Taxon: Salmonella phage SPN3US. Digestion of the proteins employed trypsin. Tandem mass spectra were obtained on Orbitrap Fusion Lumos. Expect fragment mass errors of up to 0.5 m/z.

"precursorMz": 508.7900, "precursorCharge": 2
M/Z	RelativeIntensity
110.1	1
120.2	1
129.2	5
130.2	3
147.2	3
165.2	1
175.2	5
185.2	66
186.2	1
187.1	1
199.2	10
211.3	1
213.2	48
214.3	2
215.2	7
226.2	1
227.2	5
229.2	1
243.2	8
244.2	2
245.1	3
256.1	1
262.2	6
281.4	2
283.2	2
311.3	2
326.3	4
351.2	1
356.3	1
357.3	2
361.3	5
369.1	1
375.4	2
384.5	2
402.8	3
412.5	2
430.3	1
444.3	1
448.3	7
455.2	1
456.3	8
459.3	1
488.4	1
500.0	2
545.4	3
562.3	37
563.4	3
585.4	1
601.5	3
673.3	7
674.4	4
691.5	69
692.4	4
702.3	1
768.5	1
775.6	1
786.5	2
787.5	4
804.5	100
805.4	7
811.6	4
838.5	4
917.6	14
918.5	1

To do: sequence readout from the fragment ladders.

Precursor neutral mass is 1015.565 Da (m/z 508.7900, charge state 2+).

From a start of water plus a proton (19.018), the y ions read from the C-terminal end:
y1 175.2: +156.2 = R
y2 262.2: +87.0 = S
y3 361.3: +99.1 = V
y4 448.3: +87.0 = S
y5 562.3: +114.0 = N
y6 691.5: +129.2 = E
y7 804.5: +113.0 = L/I
y8 917.6: +113.1 = L/I
From the last y ion to the intact peptide (MH+): 99.0 = V

Take a proton (1.007) as the start and read the b series from the N-terminus:
b2 213.2: +212.2 = perhaps D + P, or L/I + V (order unknown)
b3 326.3: +113.1 = L/I

The match is the peptide VLIENSVSR. Its calculated mass is 1015.566 Da. The masses do not tell L from I, so that choice is not read from the ladders.

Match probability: 99%
Annotated peaks:
  175.2 y1
  262.2 y2
  361.3 y3
  448.3 y4
  562.3 y5
  691.5 y6
  804.5 y7
  402.8 y7++
  917.6 y8
  213.2 b2
  326.3 b3
  245.1 y2-NH3
  545.4 y5-NH3
  673.3 y6-H2O
  786.5 y7-H2O
  787.5 y7-NH3
  185.2 a2
  500.0 p-H2O++
  563.4 y5 isotope
  692.4 y6 isotope
  805.4 y7 isotope
  918.5 y8 isotope